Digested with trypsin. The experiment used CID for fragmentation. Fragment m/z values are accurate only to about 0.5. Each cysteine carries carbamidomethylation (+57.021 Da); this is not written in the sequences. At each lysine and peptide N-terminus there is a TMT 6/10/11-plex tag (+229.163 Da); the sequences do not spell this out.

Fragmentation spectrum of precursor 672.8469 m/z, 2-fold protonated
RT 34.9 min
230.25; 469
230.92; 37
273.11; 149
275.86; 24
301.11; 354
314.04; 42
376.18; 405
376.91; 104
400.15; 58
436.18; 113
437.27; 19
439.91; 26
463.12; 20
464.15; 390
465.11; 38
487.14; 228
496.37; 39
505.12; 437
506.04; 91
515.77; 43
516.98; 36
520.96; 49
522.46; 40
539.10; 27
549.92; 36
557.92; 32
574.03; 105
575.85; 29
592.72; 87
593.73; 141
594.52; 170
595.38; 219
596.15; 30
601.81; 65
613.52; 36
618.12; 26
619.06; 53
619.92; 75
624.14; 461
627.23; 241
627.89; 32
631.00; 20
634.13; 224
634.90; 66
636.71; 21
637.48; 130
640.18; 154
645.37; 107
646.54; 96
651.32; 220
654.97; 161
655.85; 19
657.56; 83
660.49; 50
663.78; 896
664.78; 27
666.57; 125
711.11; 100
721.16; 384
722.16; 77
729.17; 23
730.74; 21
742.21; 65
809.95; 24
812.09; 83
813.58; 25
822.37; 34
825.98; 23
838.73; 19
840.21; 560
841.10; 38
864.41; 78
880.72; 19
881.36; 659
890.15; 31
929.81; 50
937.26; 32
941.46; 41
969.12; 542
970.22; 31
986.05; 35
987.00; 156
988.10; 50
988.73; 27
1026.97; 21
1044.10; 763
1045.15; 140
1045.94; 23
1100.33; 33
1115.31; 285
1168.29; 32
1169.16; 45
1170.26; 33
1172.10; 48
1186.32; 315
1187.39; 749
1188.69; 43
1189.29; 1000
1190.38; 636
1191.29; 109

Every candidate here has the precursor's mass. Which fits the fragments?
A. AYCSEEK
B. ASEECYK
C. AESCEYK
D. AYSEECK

The answer is A, AYCSEEK. Count the b and y ions that match: 13 for A, 8 for B, 7 for C and 7 for D.

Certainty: confident
Explained peaks: 376.18 [y1], 505.12 [y2], 634.13 [y3], 721.16 [y4], 881.36 [y5], 1044.10 [y6], 301.11 [b1], 464.15 [b2], 624.14 [b3], 711.11 [b4], 840.21 [b5], 969.12 [b6], 487.14 [y2-H2O], 273.11 [a1], 436.18 [a2], 663.78 [precursor-H2O^2], 465.11 [b2 13C], 506.04 [y2 13C], 722.16 [y4 13C], 841.10 [b5 13C], 970.22 [b6 13C], 1045.15 [y6 13C]